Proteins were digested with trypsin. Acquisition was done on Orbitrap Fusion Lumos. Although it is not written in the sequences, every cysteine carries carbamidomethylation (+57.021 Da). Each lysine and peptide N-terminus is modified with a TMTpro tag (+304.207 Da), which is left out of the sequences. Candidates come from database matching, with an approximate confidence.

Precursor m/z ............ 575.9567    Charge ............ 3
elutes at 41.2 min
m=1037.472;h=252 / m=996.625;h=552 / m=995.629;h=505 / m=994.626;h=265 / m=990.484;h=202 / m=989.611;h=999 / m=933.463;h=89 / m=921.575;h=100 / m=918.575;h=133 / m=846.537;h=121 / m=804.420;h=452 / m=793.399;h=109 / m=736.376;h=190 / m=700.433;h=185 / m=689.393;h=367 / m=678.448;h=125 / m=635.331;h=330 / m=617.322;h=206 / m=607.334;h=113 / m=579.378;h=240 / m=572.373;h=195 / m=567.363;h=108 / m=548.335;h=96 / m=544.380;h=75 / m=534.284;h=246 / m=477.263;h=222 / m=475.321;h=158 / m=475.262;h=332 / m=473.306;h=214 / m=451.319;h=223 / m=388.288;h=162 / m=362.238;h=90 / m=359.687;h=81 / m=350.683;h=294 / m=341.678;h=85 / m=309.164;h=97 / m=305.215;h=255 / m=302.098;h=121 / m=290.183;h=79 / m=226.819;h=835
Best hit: GDGTTGEDITSNVR
Confidence: very strong
Mods: only the fixed ones | Molecular formula: C63[13C]7H117N19[15N]2O29 | Mass error: -1.1 ppm | Neutral mass: 1724.848 Da | Order not fixed by the main ion series: I9-T10, S11-R14
Annotation: {"302.098": "int GED", "305.215": "whole tag", "362.238": "b1", "475.262": "y4", "477.263": "b2", "534.284": "b3", "607.334": "a4", "617.322": "b4-H2O", "635.331": "b4", "689.393": "y6", "736.376": "b5", "793.399": "b6", "804.420": "y7", "933.463": "y8", "990.484": "y9", "1037.472": "b8"}